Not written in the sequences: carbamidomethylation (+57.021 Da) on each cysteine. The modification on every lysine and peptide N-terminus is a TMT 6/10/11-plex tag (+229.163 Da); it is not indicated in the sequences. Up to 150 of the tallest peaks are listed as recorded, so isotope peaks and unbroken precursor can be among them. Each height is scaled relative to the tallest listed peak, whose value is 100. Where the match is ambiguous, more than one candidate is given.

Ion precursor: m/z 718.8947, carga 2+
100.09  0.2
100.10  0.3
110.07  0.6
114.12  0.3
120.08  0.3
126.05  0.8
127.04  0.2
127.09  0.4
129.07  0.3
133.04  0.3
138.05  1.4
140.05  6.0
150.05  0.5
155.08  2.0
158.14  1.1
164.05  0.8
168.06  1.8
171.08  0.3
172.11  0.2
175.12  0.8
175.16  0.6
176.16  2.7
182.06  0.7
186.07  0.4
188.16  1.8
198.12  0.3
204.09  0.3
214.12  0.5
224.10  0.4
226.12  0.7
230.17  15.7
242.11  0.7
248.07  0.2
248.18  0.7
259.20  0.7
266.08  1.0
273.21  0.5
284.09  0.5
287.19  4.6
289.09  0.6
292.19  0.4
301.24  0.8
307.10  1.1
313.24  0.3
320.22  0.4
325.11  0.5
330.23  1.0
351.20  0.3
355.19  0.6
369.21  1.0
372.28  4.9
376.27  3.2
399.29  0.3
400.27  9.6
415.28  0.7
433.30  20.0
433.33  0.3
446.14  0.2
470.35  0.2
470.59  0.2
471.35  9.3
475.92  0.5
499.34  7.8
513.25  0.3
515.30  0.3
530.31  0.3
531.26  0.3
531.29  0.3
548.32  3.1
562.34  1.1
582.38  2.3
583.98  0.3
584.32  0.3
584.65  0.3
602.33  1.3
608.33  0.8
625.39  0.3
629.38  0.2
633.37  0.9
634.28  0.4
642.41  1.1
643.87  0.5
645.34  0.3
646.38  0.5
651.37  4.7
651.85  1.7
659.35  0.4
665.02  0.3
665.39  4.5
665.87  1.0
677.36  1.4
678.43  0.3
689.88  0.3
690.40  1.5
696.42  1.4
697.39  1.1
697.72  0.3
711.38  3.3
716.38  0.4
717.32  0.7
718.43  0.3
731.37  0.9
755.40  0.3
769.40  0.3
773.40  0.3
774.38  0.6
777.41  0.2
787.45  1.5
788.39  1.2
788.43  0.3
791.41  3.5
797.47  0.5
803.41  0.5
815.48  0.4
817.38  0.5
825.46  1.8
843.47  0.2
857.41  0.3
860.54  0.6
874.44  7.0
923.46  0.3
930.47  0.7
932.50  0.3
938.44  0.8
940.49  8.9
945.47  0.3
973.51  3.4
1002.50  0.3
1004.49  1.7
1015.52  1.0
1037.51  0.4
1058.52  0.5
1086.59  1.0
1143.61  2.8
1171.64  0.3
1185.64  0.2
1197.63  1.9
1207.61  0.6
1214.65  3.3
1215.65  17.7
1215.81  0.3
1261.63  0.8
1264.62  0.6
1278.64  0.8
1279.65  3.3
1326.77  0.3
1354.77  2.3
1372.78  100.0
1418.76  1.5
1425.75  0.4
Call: GLVM[Oxidation]NEDGK
Estimated probability: 0.99
PTMs: oxidation on M4
Formula: C55[13C]8H107N13[15N]2O20S
Monoisotopic mass: 1435.7747 Da
Precursor error: +0.1 ppm
Share of listed intensity explained: 35%
Bonds covered: 8 of 8
Species: Nematostella vectensis
Measured neutral mass: 1435.775 Da
Order not fixed by the main ion series: none
Fragment assignments:
230.17	whole tag
259.20	a1+
287.19	b1+
372.28	a2+
376.27	y1+
400.27	b2+
415.28	y2-H2O+
433.30	y2+
471.35	a3+
499.34	b3+
530.31	y3-H2O+
531.29	y3-NH3+
548.32	y3+
582.38	b4-CH4SO+
646.38	b4+
659.35	y4-H2O+
677.36	y4+
696.42	b5-CH4SO+
773.40	y5-H2O+
774.38	y5-NH3+
791.41	y5+
825.46	b6-CH4SO+
874.44	y6-CH4SO+
938.44	y6+
940.49	b7-CH4SO+
973.51	y7-CH4SO+
1004.49	b7+
1037.51	y7+
1086.59	y8-CH4SO+

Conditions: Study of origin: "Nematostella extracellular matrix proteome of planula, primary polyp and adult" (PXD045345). Species: Nematostella vectensis. Conditions of this sample: material: decellularized mesoglea (extracellular matrix). Peptides were produced with trypsin as the protease. Data were collected on Q Exactive.